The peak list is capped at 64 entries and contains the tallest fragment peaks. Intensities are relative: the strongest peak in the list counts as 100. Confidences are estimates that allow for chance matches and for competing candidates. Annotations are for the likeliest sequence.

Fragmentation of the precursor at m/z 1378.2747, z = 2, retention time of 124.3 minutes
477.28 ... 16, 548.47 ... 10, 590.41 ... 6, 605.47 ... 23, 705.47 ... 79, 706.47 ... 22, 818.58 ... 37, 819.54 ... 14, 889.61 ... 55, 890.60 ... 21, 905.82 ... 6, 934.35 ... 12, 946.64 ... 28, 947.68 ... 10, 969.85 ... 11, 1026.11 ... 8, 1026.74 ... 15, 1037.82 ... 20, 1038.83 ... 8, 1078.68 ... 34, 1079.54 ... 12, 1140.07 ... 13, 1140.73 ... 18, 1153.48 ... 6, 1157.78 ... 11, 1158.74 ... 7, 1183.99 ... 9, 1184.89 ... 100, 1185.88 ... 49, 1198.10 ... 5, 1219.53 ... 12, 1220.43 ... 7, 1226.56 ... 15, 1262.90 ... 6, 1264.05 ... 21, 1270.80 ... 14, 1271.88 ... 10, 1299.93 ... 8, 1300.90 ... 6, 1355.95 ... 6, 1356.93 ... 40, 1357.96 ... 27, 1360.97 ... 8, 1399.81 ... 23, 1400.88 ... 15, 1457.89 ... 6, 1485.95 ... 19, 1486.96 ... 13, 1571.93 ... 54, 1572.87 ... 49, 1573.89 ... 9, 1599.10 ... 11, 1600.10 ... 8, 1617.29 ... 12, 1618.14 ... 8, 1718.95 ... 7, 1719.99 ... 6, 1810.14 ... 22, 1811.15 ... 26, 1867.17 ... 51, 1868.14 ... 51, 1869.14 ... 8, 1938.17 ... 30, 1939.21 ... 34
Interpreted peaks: 477.28 = b2, 548.47 = y2, 590.41 = b3, 605.47 = y3, 705.47 = b4, 706.47 = b4 M+1, 818.58 = b5, 819.54 = b5 M+1, 889.61 = b6, 890.60 = b6 M+1, 905.82 = y11++, 934.35 = y12++, 946.64 = b7, 947.68 = b7 M+1, 969.85 = y13++, 1026.11 = y14++, 1037.82 = y4, 1038.83 = y4 M+1, 1140.73 = b9-NH3, 1153.48 = b17++, 1157.78 = b9, 1158.74 = b9 M+1, 1184.89 = y5, 1185.88 = y5 M+1, 1198.10 = y17++, 1270.80 = b10, 1271.88 = b10 M+1, 1299.93 = y6, 1300.90 = y6 M+1, 1356.93 = y7, 1357.96 = y7 M+1, 1399.81 = b11, 1400.88 = b11 M+1, 1485.95 = y8, 1486.96 = y8 M+1, 1571.93 = b13, 1572.87 = b13 M+1, 1599.10 = y9, 1600.10 = y9 M+1, 1718.95 = b14, 1719.99 = b14 M+1, 1810.14 = y11, 1811.15 = y11 M+1, 1867.17 = y12, 1868.14 = y12 M+1, 1938.17 = y13, 1939.21 = y13 M+1
Call: (tmtpro)-GDLDIAGPNLEGDFK(tmtpro)GPK(tmtpro)
Match confidence: almost certain, 99%
PTMs: a TMTpro tag on the N-terminus, a TMTpro tag on K15 and a TMTpro tag on K18 | Molecular formula: C105[13C]21H202N24[15N]6O37 | Calculated monoisotopic mass: 2754.5374 Da | Matched intensity: 85% | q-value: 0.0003 | Source protein: Neuroblast differentiation-associated protein AHNAK (AHNAK, Q09666) | Position in protein: 3431-3448 | Order not fixed by the main ion series: P8-N9

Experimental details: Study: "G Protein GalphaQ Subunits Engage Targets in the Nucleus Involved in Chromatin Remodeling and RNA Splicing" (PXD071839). The sample under study is from Homo sapiens. The digest was prepared with trypsin. Acquisition details: instrument Orbitrap Fusion, fragmentation CID. Fragments were measured at unit resolution, so match them within 0.5 m/z.